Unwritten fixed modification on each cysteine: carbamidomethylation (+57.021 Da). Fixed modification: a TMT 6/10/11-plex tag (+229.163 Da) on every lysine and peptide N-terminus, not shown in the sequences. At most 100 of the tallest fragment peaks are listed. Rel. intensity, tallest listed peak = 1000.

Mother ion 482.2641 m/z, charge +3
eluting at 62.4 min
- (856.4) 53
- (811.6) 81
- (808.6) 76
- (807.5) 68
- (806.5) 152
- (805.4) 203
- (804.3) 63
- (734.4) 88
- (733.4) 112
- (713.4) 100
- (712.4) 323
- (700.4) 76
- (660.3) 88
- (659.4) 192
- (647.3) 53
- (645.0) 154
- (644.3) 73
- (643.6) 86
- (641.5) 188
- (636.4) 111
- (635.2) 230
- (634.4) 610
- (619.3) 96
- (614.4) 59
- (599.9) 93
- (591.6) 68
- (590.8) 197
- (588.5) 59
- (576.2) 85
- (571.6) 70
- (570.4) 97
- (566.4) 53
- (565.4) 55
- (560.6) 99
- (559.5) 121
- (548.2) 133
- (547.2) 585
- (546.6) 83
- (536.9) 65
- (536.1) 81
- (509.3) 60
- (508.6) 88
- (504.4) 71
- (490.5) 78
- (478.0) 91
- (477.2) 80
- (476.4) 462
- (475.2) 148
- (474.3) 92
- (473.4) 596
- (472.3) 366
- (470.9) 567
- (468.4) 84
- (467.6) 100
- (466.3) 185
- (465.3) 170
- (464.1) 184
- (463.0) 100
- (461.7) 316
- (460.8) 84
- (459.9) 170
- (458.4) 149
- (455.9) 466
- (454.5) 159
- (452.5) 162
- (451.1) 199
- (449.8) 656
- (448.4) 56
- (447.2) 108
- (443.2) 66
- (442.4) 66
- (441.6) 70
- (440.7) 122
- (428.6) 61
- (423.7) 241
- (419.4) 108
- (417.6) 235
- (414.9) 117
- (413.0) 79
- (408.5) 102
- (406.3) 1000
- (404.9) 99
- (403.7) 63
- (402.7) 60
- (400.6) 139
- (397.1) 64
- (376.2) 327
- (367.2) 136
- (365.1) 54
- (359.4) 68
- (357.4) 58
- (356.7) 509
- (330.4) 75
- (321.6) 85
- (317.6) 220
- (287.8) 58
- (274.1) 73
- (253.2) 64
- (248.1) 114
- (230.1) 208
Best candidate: TAPAAAVSPM(ox)QR, firm, 99%
Modifications: oxidation on M10
Theoretical neutral mass: 1443.7707 Da
Error: -0.2 ppm
Cleavages seen: 5 of 11
Protein: Cytospin-B (SPECC1, Q5M775)
Organism: Homo sapiens
Observed mass: 1443.770 Da
Residues the ladder does not order: T1-A4, P9-R12
Labelled peaks: 356.7 (b6 2+) | 367.2 (y6 2+) | 402.7 (y7 2+) | 406.3 (b7 2+) | 449.8 (b8 2+) | 476.4 (p-H2O 3+) | 547.2 (y4) | 548.2 (y4 iso1) | 570.4 (b4) | 634.4 (y5) | 635.2 (y5 iso1) | 641.5 (b5) | 712.4 (b6) | 713.4 (b6 iso1) | 733.4 (y6) | 804.3 (y7) | 811.6 (b7)

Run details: The biological material was derived from Homo sapiens. The proteins were cleaved with trypsin. Data were collected with CID fragmentation on Orbitrap Fusion. Fragment tolerance: 0.5 m/z.